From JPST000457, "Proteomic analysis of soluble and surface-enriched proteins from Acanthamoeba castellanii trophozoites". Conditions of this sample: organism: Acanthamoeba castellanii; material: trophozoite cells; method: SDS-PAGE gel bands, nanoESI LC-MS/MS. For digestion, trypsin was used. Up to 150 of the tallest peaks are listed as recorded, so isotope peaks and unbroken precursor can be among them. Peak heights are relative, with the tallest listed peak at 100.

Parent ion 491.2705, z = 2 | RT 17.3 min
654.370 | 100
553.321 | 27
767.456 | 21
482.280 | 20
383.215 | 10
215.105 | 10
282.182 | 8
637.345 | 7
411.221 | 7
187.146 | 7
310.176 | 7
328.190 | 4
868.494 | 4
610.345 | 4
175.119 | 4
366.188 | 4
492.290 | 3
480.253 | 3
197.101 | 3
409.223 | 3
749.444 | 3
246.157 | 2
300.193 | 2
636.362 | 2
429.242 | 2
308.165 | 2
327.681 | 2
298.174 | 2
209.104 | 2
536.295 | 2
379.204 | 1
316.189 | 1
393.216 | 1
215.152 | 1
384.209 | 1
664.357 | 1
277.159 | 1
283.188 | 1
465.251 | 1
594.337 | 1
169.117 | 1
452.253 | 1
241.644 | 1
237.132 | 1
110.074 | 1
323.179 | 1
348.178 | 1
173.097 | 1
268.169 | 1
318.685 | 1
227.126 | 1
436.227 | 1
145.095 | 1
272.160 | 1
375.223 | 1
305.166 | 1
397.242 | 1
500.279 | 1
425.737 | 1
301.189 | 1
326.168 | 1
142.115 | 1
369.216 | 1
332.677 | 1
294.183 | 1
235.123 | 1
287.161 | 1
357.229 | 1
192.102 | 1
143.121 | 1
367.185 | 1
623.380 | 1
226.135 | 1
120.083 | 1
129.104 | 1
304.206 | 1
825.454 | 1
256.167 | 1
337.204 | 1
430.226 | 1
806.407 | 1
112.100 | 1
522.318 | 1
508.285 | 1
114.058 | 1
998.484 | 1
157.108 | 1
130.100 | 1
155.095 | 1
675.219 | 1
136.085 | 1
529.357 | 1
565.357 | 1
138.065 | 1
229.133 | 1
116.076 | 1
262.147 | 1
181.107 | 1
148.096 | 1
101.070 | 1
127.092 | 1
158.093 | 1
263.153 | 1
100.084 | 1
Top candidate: (+42.01)-ATITAVHAR
Probability: 99%
Alternative assignments: -
Theoretical neutral mass: 980.5403 Da
Precursor mass error: -14.1 ppm
Bond coverage: 8 of 8
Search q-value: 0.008
Residues whose order the peaks leave open: none
Peak assignments: y1 = 175.12; y2 = 246.16; y3 = 383.22; y4 = 482.28; y4^2+ = 241.64; y5 = 553.32; y5^2+ = 277.16; y6 = 654.37; y7 = 767.46; y8 = 868.49; b2 = 215.11; b3 = 328.19; b4 = 429.24; b5 = 500.28; y1-H2O = 157.11; y1-NH3 = 158.09; y2-NH3 = 229.13; y3-NH3 = 366.19; y4-NH3 = 465.25; y5-NH3 = 536.30; y6-H2O = 636.36; y6-NH3 = 637.35; y6-H2O^2+ = 318.69; y7-H2O = 749.44; y7-H2O^2+ = 375.22; b3-H2O = 310.18; b4-H2O = 411.22; a3 = 300.19; HA-CO internal = 181.11; HA internal = 209.10; TAV internal = 272.16; TIT-H2O internal = 298.17; TIT internal = 316.19; TAVH internal = 409.22; imm H = 110.07